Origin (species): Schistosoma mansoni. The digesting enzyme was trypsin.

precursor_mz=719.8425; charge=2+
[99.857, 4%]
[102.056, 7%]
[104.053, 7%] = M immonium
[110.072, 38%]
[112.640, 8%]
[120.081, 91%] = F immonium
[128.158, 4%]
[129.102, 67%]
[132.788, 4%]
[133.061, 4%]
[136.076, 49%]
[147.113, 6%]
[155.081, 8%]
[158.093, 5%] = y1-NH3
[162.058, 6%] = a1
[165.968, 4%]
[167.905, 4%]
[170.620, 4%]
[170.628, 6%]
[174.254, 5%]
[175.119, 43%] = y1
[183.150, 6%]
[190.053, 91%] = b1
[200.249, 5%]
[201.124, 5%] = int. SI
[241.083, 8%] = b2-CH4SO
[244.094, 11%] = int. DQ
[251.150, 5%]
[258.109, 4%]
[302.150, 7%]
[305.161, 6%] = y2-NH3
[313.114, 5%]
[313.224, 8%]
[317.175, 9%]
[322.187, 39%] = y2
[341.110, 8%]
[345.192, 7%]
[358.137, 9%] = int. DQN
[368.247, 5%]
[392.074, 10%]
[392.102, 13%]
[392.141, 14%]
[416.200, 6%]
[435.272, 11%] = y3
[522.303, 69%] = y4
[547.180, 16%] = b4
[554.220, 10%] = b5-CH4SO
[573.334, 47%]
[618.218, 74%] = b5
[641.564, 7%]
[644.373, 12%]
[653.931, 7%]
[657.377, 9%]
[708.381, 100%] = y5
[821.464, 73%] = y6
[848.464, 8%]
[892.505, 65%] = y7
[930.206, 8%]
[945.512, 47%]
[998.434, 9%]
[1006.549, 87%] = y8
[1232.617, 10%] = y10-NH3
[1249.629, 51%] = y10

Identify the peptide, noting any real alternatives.
[Acetyl]-M[Oxidation]DQNALWSIFR
Certainty: 99%
Probable second peptide in the scan: KLAVNMVPFPRLHFFMPGFAPLTSR (4+), giving 313.224 b3, 573.334 y5, 644.373 y6, 657.377 b6, 848.464 y8, 945.512 y9